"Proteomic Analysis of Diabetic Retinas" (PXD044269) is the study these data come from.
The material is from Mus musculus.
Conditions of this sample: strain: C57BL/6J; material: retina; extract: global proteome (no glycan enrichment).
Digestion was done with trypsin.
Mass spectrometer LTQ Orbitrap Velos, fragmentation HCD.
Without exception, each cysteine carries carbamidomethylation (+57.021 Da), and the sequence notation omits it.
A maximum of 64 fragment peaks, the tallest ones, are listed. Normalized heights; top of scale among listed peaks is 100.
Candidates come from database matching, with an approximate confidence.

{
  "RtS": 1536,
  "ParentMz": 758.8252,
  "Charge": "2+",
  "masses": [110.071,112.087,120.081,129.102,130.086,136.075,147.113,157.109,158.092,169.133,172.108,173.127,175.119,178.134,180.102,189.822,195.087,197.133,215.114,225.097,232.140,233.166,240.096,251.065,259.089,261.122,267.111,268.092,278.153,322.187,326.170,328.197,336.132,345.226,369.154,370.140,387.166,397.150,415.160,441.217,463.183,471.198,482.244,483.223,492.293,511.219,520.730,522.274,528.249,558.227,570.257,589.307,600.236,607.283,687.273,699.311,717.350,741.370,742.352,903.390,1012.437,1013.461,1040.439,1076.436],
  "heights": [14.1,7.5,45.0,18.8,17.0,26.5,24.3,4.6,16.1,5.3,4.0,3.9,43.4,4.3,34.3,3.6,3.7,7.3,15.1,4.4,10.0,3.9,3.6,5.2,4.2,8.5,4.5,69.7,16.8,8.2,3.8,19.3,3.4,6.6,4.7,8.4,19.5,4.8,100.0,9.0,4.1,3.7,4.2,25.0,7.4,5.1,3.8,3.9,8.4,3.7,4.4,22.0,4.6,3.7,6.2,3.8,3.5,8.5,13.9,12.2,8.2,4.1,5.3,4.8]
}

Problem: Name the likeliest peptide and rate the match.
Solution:
1. LM(+15.99)ESHGFEEYMK (confidence 99%)

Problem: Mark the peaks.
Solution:
120.081,imm F
136.075,imm Y
147.113,y1
129.102,y1-H2O
130.086,y1-NH3
278.153,y2
110.071,imm H
903.390,y7
441.217,y3
261.122,b2
1012.437,b9-CH4SO
1040.439,y8
1076.436,b9
570.257,y4
463.183,int(GFEE)
520.730,y8^2
699.311,y5
326.170,b3-CH4SO
471.198,int(HGFE)
607.283,b6-CH4SO

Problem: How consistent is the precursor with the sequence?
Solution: Calculated m/z 758.8260 implies an error of -1.0 ppm.

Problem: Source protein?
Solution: Fatty acid-binding protein 5 (Fabp5, Q05816), residues 13 to 24.

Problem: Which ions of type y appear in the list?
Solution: y1, y2, y3, y4, y5, y7 and y8.

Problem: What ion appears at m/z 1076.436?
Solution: The peak at m/z 1076.436 belongs to b9, i.e. the first 9 residues (LMESHGFEE), charge 1+.